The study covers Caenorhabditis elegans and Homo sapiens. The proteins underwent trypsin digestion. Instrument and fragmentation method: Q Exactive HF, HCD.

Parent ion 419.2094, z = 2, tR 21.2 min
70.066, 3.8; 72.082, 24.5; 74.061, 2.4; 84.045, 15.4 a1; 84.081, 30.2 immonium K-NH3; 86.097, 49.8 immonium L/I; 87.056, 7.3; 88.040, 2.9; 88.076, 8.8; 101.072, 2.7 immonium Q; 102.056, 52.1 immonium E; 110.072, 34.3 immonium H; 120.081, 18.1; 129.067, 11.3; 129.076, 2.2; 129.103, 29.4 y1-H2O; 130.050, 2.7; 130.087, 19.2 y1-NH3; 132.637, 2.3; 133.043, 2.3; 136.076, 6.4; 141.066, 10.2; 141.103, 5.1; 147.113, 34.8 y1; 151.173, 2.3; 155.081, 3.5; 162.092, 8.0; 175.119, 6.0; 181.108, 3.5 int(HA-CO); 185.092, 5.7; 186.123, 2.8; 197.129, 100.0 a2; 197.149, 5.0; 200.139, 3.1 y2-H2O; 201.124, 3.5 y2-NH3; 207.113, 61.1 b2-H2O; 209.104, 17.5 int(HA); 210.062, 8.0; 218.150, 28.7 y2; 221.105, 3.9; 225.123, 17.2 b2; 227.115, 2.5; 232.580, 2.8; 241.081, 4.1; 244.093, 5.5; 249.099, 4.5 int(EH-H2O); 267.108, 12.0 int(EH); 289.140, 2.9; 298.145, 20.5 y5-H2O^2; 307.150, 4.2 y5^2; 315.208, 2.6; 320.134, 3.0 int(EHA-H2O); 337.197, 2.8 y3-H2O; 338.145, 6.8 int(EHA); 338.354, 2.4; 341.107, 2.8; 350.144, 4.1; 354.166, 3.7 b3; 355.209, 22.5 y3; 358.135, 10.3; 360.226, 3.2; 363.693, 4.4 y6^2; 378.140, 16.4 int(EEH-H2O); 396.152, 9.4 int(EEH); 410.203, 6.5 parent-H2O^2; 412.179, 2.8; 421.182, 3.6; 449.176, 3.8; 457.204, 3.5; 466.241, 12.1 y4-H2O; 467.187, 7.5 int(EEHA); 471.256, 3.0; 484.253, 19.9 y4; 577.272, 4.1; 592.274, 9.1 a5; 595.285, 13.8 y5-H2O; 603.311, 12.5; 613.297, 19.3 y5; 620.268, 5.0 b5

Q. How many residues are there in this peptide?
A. The peptide has 7 residues.

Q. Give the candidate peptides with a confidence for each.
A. [Gln->pyro-Glu]-QLEEHAK
Estimated confidence: firm, 99%

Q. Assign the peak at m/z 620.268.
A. The peak at m/z 620.268 is b5: the first 5 residues (QLEEH), charge 1+.

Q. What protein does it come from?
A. long-chain-fatty-acid--CoA ligase (acs-4, Q20121, Caenorhabditis elegans), residues 669 to 675.

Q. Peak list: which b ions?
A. b2, b3 and b5.